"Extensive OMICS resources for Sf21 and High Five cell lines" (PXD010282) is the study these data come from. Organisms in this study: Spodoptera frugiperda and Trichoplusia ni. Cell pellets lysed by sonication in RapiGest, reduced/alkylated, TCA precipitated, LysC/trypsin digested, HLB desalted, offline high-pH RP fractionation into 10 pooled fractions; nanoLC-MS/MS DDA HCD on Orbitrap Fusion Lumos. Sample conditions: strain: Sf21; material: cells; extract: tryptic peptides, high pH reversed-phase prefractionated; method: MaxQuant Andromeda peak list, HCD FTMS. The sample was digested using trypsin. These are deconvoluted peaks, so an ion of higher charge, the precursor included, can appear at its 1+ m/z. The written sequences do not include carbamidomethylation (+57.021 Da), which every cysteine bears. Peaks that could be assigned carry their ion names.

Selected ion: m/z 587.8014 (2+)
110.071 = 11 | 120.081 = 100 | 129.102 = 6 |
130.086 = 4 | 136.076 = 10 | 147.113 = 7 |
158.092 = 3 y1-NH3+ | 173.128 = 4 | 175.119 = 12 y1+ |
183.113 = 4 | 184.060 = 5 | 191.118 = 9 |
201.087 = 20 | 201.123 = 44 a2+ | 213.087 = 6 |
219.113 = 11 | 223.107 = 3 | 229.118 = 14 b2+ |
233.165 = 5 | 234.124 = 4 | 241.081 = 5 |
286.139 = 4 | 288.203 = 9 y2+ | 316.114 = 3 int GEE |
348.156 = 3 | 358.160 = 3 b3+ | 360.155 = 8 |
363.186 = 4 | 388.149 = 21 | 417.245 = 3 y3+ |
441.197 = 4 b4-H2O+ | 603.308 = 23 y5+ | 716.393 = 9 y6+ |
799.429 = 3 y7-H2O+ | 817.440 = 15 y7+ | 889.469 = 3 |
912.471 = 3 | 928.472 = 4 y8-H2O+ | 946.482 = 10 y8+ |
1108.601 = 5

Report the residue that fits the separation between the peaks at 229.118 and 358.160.
Observed 129.042, residue mass 129.043, matched to glutamate (E).

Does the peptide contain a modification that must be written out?
No, there is none to report.

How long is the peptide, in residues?
Residues: 10.

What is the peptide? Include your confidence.
- DLETIGEELR | 0.99

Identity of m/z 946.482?
The peak at m/z 946.482 is y8+: the last 8 residues (ETIGEELR), charge 1+.

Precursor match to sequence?
Expected m/z 587.8011; deviation +0.4 ppm.

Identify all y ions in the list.
y1, y2, y3, y5, y6, y7 and y8.